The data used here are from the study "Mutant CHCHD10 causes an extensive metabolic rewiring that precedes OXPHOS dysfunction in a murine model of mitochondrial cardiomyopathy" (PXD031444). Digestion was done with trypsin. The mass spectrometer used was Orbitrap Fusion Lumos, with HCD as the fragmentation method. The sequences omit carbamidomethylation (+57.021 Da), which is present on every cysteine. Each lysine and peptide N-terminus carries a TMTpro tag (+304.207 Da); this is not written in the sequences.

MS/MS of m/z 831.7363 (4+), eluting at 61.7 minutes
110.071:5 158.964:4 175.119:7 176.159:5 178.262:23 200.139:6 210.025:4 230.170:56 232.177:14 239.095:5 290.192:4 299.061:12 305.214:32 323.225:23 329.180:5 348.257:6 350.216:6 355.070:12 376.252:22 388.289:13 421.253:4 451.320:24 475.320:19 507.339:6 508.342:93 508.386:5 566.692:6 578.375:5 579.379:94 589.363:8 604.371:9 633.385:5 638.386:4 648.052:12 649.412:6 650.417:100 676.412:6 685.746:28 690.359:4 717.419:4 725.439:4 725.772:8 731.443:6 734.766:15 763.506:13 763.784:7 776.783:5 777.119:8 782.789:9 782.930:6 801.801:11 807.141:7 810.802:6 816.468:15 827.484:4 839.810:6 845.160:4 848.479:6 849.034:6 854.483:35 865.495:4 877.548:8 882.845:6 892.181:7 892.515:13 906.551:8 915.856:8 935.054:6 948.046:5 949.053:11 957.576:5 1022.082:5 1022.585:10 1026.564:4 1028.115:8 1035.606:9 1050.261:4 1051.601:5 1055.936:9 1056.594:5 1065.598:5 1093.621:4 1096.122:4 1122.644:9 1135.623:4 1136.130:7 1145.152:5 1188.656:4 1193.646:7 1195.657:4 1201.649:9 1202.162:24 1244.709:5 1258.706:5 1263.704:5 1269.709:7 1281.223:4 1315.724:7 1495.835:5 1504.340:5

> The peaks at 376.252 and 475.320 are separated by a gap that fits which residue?
Here the gap is 99.068, a match for valine (V) with its residue mass of 99.068.

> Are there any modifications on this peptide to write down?
None to report.

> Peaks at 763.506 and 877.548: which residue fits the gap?
For a gap of 114.042, the match is asparagine (N), with residue mass 114.043.

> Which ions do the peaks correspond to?
y1 +K	451.320
y2 +G	508.342
y3 +A	579.379
y3^2	290.192
y4 +A	650.417
y5 +I	763.506
y6 +N	877.548
y8 +GT	1035.606
y9 +S	1122.644
y10 +F	1269.709
b1 +A	376.252
b2 +V	475.320
b3 +N	589.363
b4 +Q	717.419
b7^2 +DKK	849.034
b8^3 +N	604.371
b9^3 +M	648.052
b10^2 +L	1028.115
b10^3	685.746
b11^3 +F	734.766
b12^3 +S	763.784
b13^3 +G	782.789
b14^3 +T	816.468
b15^2 +N	1281.223
b15^3	854.483
b16^3 +I	892.181
b17^3 +A	915.856
y4-NH3	633.385
y12-H2O	1495.835
y14-NH3^2	1022.082
a1	348.257
parent-NH3^4	827.484
internal-TNI	329.180
whole tag	305.214
b16^3 13C	892.515
y14-NH3^2 13C	1022.585

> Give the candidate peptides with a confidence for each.
AVNQDKKNMLFSGTNIAAGK
Estimated confidence: almost certain

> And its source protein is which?
Sarcoplasmic/endoplasmic reticulum calcium ATPase 1 (Atp2a1, Q8R429), residues 199 to 218; it is shared, with other genes numbering 1.